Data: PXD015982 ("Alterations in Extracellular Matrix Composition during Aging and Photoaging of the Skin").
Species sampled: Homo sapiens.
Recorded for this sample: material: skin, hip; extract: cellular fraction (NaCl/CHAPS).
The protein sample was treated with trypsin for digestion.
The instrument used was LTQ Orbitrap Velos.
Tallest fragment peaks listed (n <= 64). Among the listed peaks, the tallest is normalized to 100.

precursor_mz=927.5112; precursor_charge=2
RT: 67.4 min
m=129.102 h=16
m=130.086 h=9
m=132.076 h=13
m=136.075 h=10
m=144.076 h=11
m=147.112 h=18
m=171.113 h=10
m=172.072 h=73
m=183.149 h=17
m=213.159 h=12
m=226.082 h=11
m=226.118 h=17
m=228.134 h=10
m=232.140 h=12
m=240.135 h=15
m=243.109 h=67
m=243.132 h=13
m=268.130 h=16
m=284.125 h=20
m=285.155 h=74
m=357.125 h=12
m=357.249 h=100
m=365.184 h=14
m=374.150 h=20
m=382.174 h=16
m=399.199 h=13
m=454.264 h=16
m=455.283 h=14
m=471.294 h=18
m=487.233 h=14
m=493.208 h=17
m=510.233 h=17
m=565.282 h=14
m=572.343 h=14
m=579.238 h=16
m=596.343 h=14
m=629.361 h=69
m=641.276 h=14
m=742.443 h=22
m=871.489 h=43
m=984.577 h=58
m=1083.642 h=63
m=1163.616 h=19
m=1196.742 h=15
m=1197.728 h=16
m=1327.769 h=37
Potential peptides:
1. NGLNQMIVIELGTNPLK (confidence 0.99)
PTMs: none | Monoisotopic mass: 1853.0081 Da | Backbone bonds with an ion: 14 of 16 | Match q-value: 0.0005 | Protein match: Decorin (DCN, P07585) | Location: 171-187 | Taxon: Homo sapiens | Measured neutral mass: 1853.008 Da | Termini: one end was not made by the enzyme
Ions assigned: y1-H2O at 129.102; y1-NH3 at 130.086; a2 at 144.076; y1 at 147.112; int(GL) at 171.113; b2 at 172.072; int(IV) at 213.159; int(LN) at 228.134; int(NQ) at 243.109; b3-NH3 at 268.130; b3 at 285.155; y3 at 357.249; int(NQM) at 374.150; b4-NH3 at 382.174; b4 at 399.199; y4-NH3 at 454.264; y4 at 471.294; int(LNQM) at 487.233; b5-NH3 at 510.233; y5 at 572.343; y6 at 629.361; b6-NH3 at 641.276; y7 at 742.443; y8 at 871.489; y9 at 984.577; y10 at 1083.642; y11 at 1196.742; y12 at 1327.769